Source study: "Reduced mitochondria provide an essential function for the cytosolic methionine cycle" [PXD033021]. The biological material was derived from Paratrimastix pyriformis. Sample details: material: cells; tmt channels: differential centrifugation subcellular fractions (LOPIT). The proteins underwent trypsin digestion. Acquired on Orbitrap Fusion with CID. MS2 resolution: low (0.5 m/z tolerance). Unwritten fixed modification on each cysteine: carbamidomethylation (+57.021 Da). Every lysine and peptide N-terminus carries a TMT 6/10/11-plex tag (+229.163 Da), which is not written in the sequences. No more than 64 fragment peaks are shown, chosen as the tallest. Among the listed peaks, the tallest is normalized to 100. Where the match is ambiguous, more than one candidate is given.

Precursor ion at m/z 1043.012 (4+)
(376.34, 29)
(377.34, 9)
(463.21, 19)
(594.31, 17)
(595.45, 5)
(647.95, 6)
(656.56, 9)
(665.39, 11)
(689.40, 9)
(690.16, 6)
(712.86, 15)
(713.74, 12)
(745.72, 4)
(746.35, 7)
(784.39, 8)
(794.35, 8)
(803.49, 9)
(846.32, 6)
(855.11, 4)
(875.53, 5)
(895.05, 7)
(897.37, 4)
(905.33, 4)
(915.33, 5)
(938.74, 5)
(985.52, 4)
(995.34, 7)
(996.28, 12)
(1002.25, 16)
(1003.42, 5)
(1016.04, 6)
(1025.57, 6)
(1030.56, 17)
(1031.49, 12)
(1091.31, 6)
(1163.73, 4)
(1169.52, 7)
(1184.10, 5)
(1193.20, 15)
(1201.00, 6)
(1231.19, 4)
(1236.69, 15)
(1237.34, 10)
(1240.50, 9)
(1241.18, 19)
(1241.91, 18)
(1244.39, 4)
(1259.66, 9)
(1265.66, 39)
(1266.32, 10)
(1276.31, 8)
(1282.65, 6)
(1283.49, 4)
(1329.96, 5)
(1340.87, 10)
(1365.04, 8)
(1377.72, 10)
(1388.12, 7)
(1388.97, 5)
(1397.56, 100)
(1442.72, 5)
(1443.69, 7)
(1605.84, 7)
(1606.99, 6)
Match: QEWLDEPTTLYSLDCVNWAQLPEIDEEAMSK
ID confidence: 90%
PTMs: only the fixed ones
Molecular formula: C179[13C]8H284N40[15N]2O61S2
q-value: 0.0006
Protein: Radial spoke head protein 9 homolog (PAPYR_6266, A0ABQ8UFW8)
Species: Paratrimastix pyriformis
Measured neutral mass: 4168.019 Da
Residues whose order the peaks leave open: Q1-E6, P7-L10, S12-N17, Q20-L21, P22-E26
Matched peaks: 376.34 is y1+; 463.21 is y2+; 594.31 is y3+; 665.39 is y4+; 794.35 is y5+; 1377.72 is y10+; 689.40 is y10++; 938.74 is y14++; 1282.65 is y20++; 1030.56 is b6+; 1442.72 is b10+; 1605.84 is b11+; 803.49 is b11++; 1240.50 is b18++; 1276.31 is b19++; 377.34 is y1+ 13C; 595.45 is y3+ 13C; 1031.49 is b6+ 13C; 1606.99 is b11+ 13C